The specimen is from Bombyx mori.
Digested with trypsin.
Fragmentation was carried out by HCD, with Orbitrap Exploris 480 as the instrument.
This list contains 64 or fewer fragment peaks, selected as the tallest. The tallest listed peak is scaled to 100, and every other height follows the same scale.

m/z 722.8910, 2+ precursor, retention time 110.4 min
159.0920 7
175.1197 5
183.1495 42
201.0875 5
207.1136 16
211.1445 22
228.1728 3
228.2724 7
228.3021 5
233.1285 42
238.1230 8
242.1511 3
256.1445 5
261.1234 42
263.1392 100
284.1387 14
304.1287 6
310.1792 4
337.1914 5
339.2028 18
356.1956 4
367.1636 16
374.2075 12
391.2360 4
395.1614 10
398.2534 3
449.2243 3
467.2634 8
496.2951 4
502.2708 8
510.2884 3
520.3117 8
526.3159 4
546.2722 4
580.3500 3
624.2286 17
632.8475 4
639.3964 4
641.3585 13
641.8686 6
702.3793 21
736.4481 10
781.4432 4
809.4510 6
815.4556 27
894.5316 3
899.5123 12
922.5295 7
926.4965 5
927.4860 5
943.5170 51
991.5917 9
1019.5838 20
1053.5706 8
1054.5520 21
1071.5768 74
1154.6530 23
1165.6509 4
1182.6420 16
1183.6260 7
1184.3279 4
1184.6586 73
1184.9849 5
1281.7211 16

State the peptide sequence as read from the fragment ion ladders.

Precursor m/z 722.8910 at 2+ works out to 1443.767 Da neutral mass.

y ions: C-terminus first, starting mass water plus a proton (19.018):
y2 263.1392: +244.1214 = a gap (could be F + P, or L/I + M, in either order)
y3 449.2243: +186.0851 = W
y4 546.2722: +97.0479 = P
y5 702.3793: +156.1071 = R
y6 815.4556: +113.0763 = L/I
y7 943.5170: +128.0614 = Q
y8 1071.5768: +128.0598 = Q
y9 1184.6586: +113.0818 = L/I
y10 1281.7211: +97.0625 = P
Subtracting the last y ion from MH+: 163.05 = Y

The b ladder begins at 1.007 (a proton) and is read from the N-terminus:
b2 261.1234: +260.1161 = a gap (could be L/I + M(+15.99), or P + Y, in either order)
b3 374.2075: +113.0841 = L/I
b4 502.2708: +128.0633 = Q
b(n) 899.5123: +397.2415 = a stretch that the mass alone does not identify
b(n) 1182.6420: +283.1297 = a gap (could be P + W, in either order)
Last b ion to MH+ minus water: 244.12 = a gap (could be F + P, or L/I + M, in either order)

Result: YPLQQLRPW[244.1214 Da], incomplete where a mass is shown. L = Leu or Ile.

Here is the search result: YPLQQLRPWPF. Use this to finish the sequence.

PF weighs 244.121, for the gap of 244.1214.
Calculated mass 1443.766 Da; observed 1443.767 Da.

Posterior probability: 0.99
Peak annotations: 159.0920 (imm. W), 183.1495 (PL-CO internal), 211.1445 (PL internal), 233.1285 (a(2)), 242.1511 (LQ internal), 256.1445 (PW-CO internal), 261.1234 (b(2)), 263.1392 (y(2)), 284.1387 (PW internal), 339.2028 (PLQ internal), 356.1956 (b(3)-H2O), 374.2075 (b(3)), 398.2534 (QLR internal), 449.2243 (y(3)), 467.2634 (PLQQ internal), 502.2708 (b(4)), 546.2722 (y(4)), 580.3500 (PLQQL internal), 632.8475 (y(10)-NH3²⁺), 641.3585 (y(10)²⁺), 702.3793 (y(5)), 736.4481 (PLQQLR internal), 815.4556 (y(6)), 899.5123 (b(7)), 926.4965 (y(7)-NH3), 943.5170 (y(7)), 1054.5520 (y(8)-NH3), 1071.5768 (y(8)), 1154.6530 (a(9)), 1182.6420 (b(9)), 1184.6586 (y(9)), 1281.7211 (y(10))